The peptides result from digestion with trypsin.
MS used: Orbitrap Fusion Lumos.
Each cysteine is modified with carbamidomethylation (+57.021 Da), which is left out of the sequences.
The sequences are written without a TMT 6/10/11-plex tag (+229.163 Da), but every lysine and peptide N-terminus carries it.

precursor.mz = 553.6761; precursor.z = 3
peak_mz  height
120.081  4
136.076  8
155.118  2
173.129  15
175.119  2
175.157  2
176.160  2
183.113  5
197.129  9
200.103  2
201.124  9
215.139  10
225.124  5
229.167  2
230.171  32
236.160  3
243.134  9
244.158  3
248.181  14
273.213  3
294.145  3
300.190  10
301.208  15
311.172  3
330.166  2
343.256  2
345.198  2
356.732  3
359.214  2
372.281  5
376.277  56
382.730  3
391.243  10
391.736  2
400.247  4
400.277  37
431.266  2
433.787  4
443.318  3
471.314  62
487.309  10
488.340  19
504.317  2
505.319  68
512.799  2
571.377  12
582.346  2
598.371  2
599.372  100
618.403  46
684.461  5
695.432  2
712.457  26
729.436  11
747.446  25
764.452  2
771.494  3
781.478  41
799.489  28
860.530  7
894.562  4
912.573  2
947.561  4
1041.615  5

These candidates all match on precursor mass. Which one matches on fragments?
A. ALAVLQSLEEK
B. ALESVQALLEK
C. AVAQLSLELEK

C
Number of matched b and y ions: 5 for A, 6 for B and 14 for C.

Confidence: 99%
What each peak is: 376.277 [y1 +K] | 505.319 [y2 +E] | 618.403 [y3 +L] | 747.446 [y4 +E] | 860.530 [y5 +L] | 947.561 [y6 +S] | 301.208 [b1 +A] | 400.277 [b2 +V] | 471.314 [b3 +A] | 599.372 [b4 +Q] | 712.457 [b5 +L] | 799.489 [b6 +S] | 912.573 [b7 +L] | 1041.615 [b8 +E] | 487.309 [y2-H2O] | 244.158 [y2-H2O++] | 729.436 [y4-H2O] | 582.346 [b4-NH3] | 695.432 [b5-NH3] | 781.478 [b6-H2O] | 894.562 [b7-H2O] | 273.213 [a1] | 372.281 [a2] | 443.318 [a3] | 571.377 [a4] | 684.461 [a5] | 771.494 [a6] | 173.129 [int. LS-CO] | 183.113 [int. LS-H2O] | 200.103 [int. AQ] | 201.124 [int. LS] | 215.139 [int. LE-CO] | 225.124 [int. LE-H2O] | 243.134 [int. LE] | 330.166 [int. SLE] | 230.171 [tag ion]